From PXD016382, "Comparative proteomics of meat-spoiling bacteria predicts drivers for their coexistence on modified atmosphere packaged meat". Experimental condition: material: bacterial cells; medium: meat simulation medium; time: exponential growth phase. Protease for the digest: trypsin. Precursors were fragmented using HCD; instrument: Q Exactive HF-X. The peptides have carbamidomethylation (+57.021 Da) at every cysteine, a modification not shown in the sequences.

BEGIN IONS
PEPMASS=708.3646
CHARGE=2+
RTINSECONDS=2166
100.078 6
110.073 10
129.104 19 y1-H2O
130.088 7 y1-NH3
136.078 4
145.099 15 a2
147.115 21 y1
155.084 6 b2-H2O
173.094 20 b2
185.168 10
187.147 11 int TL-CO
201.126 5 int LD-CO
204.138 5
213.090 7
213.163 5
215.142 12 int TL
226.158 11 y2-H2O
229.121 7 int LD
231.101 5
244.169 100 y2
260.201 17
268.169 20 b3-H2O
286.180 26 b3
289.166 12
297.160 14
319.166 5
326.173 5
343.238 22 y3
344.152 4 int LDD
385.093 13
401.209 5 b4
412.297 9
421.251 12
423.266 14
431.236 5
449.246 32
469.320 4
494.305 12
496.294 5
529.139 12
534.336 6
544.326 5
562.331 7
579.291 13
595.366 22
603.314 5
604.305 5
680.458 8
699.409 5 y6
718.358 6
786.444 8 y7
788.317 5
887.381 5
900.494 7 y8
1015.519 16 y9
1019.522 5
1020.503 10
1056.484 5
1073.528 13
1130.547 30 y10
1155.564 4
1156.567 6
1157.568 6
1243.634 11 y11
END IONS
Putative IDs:
1. ATLDDNSEQVVPK [confident, 99%]
Calculated monoisotopic mass: 1414.6940 Da | Precursor mass error: +14.6 ppm | Matched intensity: 52% | Bonds covered: 9 of 12 | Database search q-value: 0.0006 | Source protein: 3D domain-containing protein (RAK27_01170, A0AAW9JP64) | Taxon: Carnobacterium maltaromaticum | Peptide ends: one end was not made by the enzyme